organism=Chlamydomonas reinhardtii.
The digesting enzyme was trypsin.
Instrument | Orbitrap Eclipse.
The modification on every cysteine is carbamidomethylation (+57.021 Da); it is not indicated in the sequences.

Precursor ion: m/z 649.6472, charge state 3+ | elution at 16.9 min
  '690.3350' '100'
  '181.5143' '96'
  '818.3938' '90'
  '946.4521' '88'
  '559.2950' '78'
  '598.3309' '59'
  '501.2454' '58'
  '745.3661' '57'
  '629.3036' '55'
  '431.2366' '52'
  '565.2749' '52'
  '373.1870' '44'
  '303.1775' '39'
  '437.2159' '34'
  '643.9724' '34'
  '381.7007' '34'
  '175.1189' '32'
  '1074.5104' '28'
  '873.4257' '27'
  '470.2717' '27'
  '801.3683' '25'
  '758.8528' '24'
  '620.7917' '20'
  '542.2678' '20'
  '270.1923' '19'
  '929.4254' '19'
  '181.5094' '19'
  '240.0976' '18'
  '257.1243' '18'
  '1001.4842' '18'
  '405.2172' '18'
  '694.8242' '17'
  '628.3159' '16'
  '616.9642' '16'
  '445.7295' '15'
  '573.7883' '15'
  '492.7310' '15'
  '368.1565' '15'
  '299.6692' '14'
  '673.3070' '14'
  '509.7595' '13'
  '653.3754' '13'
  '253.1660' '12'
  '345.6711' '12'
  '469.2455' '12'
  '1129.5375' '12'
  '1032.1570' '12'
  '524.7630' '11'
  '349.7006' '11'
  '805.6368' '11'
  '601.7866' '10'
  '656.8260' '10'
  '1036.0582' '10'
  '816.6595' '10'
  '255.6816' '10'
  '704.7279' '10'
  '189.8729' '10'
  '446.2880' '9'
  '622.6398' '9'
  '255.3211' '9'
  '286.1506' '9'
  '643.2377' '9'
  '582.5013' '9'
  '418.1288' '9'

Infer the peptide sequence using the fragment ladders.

The neutral mass is 1945.920 Da for the 3+ precursor at m/z 649.6472.

y series from the C-terminal end, starting value H2O + H+ (19.018):
y1 175.1189: +156.1011 = R
y2 303.1775: +128.0586 = Q
y3 431.2366: +128.0591 = Q
y4 559.2950: +128.0584 = Q
y5 690.3350: +131.0400 = M
y6 818.3938: +128.0588 = Q
y7 946.4521: +128.0583 = Q
y8 1074.5104: +128.0583 = Q
Going from the last y ion to the whole peptide (MH+): 872.42 = residues left unassigned

b ions: N-terminus first, starting mass one proton (1.007):
b2 270.1923: +269.1850 = a gap, perhaps L/I + R
b4 470.2717: +200.0794 = a gap, perhaps A + E
b5 598.3309: +128.0592 = Q
b6 745.3661: +147.0352 = M(+15.99)
b7 873.4257: +128.0596 = Q
b8 1001.4842: +128.0585 = Q
b9 1129.5375: +128.0533 = Q

Putting the steps together: <269.1850><200.0794>QM(+15.99)QQQQMQQQR. This is not a full sequence.

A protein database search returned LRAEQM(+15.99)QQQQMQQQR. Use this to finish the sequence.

- LR: calculated 269.185, observed 269.1850
- AE: calculated 200.080, observed 200.0794
Whole peptide: calculated 1945.921 Da, measured 1945.920.

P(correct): 99%
Fragment assignments: 175.12 is y1, 253.17 is b2-NH3, 257.12 is internal QQ, 270.19 is b2, 286.15 is y2-NH3, 299.67 is b5 2+, 303.18 is y2, 345.67 is y5 2+, 373.19 is b6 2+, 431.24 is y3, 437.22 is b7 2+, 470.27 is b4, 492.73 is b8-NH3 2+, 501.25 is b8 2+, 542.27 is y4-NH3, 559.30 is y4, 565.27 is b9 2+, 598.33 is b5, 601.79 is y9 2+, 620.79 is b10-NH3 2+, 628.32 is precursor-CH4SO 3+, 629.30 is b10 2+, 643.97 is precursor-NH3 3+, 673.31 is y5-NH3, 690.34 is y5, 694.82 is b11 2+, 745.37 is b6, 758.85 is b12 2+, 801.37 is y6-NH3, 818.39 is y6, 873.43 is b7, 929.43 is y7-NH3, 946.45 is y7, 1001.48 is b8, 1074.51 is y8, 1129.54 is b9